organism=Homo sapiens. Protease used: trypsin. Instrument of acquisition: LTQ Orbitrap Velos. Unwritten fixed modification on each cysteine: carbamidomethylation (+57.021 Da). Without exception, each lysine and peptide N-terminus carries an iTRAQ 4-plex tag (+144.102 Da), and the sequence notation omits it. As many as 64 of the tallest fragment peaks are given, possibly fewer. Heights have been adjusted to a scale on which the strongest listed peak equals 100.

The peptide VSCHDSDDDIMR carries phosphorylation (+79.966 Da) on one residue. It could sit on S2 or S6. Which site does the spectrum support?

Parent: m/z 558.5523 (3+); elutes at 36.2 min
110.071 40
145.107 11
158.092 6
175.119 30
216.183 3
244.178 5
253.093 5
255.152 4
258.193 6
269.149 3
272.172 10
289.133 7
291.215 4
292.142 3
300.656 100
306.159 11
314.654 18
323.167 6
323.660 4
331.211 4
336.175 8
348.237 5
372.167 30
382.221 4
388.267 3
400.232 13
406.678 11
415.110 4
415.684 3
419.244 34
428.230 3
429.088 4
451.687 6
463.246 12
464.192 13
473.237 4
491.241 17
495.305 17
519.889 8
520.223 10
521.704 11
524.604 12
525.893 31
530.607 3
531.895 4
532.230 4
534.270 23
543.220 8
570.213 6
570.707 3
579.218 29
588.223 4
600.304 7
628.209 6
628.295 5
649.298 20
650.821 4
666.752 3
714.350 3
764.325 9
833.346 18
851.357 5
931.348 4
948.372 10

What is seen for b4^2+ at 314.654, b5^2+ at 372.167 and b3 at 491.241 fits S6 and does not fit S2. Site assignment: S6 (VSCHDS[Phospho]DDDIMR).

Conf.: very strong
Matched peaks: y1 (175.119); y2 (306.159); y3 (419.244); y4 (534.270); y5 (649.298); y6 (764.325); b1 (244.178); b2 (331.211); b3 (491.241); b4 (628.295); b4^2+ (314.654); b5^2+ (372.167); b9^2+ (628.209); y1-17 (158.092); y2-17 (289.133); y7-98 (833.346); y8-98 (948.372); y9-98^2+ (543.220); y11-98^2+ (666.752); b6-98^2+ (406.678); b7-98^2+ (464.192); b8-98^2+ (521.704); b9-98^2+ (579.218); a1 (216.183); a3 (463.246); a4 (600.304); p-98^3+ (525.893); int HD (253.093); immonium H (110.071); intact tag (145.107)